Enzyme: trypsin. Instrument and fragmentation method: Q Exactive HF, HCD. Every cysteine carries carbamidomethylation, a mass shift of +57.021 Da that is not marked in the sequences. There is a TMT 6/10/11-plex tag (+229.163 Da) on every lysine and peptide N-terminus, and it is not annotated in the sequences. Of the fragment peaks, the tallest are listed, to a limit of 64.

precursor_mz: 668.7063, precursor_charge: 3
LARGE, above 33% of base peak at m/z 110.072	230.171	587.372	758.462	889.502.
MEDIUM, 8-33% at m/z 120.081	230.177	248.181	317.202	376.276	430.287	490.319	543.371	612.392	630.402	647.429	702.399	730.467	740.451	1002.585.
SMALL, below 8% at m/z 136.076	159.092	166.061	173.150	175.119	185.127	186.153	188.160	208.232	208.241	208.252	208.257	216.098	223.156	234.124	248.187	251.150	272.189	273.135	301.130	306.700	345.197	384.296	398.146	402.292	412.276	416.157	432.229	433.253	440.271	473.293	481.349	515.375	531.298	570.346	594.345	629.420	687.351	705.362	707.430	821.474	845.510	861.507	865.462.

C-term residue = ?
It is lysine (K).

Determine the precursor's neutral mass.
M = (m/z − 1.00728) × 3 = 2003.097 Da.

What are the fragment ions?
376.276 → y1
490.319 → y2
587.372 → y3
702.399 → y4
865.462 → y5
317.202 → b1
430.287 → b2
543.371 → b3
630.402 → b4
758.462 → b5
889.502 → b6
1002.585 → b7
473.293 → y2-NH3
570.346 → y3-NH3
412.276 → b2-H2O
612.392 → b4-H2O
740.451 → b5-H2O
402.292 → a2
515.375 → a3
730.467 → a5
861.507 → a6
216.098 → internal-SQ
223.156 → internal-LH-CO
251.150 → internal-LH
273.135 → internal-HY-CO
301.130 → internal-HY
416.157 → internal-HYD
110.072 → immonium H
136.076 → immonium Y
230.171 → cleaved tag

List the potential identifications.
SLLSQMLHYDPNK - confident, 99%